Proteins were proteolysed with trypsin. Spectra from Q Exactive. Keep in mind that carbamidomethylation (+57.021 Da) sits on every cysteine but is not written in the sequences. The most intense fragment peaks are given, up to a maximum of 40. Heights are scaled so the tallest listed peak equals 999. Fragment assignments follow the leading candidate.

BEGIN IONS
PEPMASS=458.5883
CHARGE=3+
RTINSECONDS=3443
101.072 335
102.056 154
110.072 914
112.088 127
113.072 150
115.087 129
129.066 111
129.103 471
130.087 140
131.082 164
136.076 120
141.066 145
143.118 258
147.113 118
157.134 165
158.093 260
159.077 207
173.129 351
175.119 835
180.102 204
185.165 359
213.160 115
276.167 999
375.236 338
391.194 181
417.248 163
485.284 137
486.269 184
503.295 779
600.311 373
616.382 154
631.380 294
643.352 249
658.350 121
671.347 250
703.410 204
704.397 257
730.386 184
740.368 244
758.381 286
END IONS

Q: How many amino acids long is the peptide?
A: 13 residues.

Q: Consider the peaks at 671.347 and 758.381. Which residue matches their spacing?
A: The gap equals 87.034 and corresponds to serine (S), which has a residue mass of 87.032.

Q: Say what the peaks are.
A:
175.12 y1 +R
375.24 y3 +TV
503.30 y4 +Q
616.38 y5 +I
703.41 y6 +S
600.31 b6
671.35 b7 +A
758.38 b8 +S
158.09 y1-NH3
485.28 y4-H2O
486.27 y4-NH3
740.37 b8-H2O
643.35 a7
730.39 a8
101.07 imm(Q)
102.06 imm(E)
112.09 imm(R-NH3)

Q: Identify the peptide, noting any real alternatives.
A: RLEGSGASIQTVR
Estimated confidence: very strong, 99%
Other candidates: none close

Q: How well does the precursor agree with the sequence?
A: theoretical_mz=458.5880; error=+0.6 ppm.